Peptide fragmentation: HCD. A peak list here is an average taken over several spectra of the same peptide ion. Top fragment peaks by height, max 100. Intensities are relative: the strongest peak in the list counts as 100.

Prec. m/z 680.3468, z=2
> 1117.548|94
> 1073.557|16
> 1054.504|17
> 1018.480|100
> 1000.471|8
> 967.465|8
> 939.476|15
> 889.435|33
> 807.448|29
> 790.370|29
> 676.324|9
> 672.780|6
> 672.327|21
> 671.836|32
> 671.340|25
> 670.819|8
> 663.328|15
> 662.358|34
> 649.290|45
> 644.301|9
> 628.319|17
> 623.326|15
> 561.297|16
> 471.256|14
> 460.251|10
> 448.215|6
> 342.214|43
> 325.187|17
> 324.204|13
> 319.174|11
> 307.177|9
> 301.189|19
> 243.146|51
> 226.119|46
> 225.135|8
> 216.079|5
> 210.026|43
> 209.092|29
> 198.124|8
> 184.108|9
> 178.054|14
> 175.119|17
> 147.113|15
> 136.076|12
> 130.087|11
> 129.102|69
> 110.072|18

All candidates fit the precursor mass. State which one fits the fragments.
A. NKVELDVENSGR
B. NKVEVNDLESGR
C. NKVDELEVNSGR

Candidate B. Compare the matched b and y ions: 9 for A, 13 for B and 7 for C.

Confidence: secure
Fragment assignments: 175.119: y(1)+; 225.135: b(2)-H2O+; 226.119: b(2)-NH3+; 243.146: b(2)+; 319.174: y(3)+; 324.204: b(3)-H2O+; 325.187: b(3)-NH3+; 342.214: b(3)+; 448.215: y(4)+; 471.256: b(4)+; 561.297: y(5)+; 623.326: y(11)++; 671.340: precursor-H2O++; 671.836: precursor-NH3++; 672.327: precursor-NH3++ M+1; 676.324: y(6)+; 790.370: y(7)+; 889.435: y(8)+; 1000.471: y(9)-H2O+; 1018.480: y(9)+; 1117.548: y(10)+